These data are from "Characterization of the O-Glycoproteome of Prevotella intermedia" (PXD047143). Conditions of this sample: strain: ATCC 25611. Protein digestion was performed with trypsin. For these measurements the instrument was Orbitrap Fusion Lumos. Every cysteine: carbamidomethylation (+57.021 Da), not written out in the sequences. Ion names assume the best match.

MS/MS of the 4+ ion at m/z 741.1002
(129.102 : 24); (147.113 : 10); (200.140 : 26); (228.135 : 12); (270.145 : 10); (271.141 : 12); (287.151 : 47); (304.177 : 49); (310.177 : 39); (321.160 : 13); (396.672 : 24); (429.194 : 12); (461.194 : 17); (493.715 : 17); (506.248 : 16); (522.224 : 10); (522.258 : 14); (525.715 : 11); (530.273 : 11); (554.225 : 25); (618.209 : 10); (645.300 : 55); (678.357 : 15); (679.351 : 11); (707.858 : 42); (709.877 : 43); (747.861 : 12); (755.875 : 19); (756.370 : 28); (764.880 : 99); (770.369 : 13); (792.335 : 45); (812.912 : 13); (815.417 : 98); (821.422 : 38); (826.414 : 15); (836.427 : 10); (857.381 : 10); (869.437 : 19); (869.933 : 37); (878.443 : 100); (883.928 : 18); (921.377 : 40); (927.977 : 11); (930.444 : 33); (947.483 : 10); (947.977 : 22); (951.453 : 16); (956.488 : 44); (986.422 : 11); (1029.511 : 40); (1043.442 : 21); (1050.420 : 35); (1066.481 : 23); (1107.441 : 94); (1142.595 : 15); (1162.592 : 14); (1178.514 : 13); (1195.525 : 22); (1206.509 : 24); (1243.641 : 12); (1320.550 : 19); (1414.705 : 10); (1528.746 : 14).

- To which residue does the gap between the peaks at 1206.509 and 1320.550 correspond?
  The distance between the peaks is 114.041, which fits the residue mass of asparagine (N), 114.043.

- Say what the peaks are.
  147.11 = y1; 310.18 = y2; 522.26 = y4; 678.36 = y5; 815.42 = y6; 930.44 = y7; 1029.51 = y8; 1142.60 = y9; 1243.64 = y10; 679.35 = y11++; 1414.71 = y12; 707.86 = y12++; 1528.75 = y13; 764.88 = y13++; 821.42 = y14++; 878.44 = y15++; 927.98 = y16++; 956.49 = y17++; 304.18 = b2; 530.27 = b4; 645.30 = b5; 792.34 = b6; 396.67 = b6++; 921.38 = b7; 461.19 = b7++; 1050.42 = b8; 525.72 = b8++; 1107.44 = b9; 554.23 = b9++; 1206.51 = b10; 1320.55 = b11; 129.10 = y1-H2O; 755.88 = y13-H2O++; 756.37 = y13-NH3++; 812.91 = y14-NH3++; 869.44 = y15-H2O++; 869.93 = y15-NH3++; 947.48 = y17-H2O++; 947.98 = y17-NH3++; 287.15 = b2-NH3; 857.38 = b7-CH4SO; 986.42 = b8-CH4SO; 1043.44 = b9-CH4SO; 1178.51 = a10; 200.14 = int NI-CO; 228.14 = int NI; 271.14 = int GVN; 506.25 = int DHRP; 618.21 = int PEDM[+15.9949]E

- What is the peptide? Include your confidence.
  FRPEDM[+15.9949]EEGVNINGNTIVDHRPDYK
Match confidence: 99%

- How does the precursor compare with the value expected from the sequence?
  By calculation the m/z is 741.1003, which means an error of -0.2 ppm.

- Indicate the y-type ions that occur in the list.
  y1, y2, y4, y5, y6, y7, y8, y9, y10, y11, y12, y13, y14, y15, y16 and y17.

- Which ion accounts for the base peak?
  m/z 878.443 is due to y15++, that is, the last 15 residues (NINGNTIVDHRPDYK), charge 2+.

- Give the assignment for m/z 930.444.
  What appears at m/z 930.444 is y7, namely the last 7 residues (DHRPDYK), charge 1+.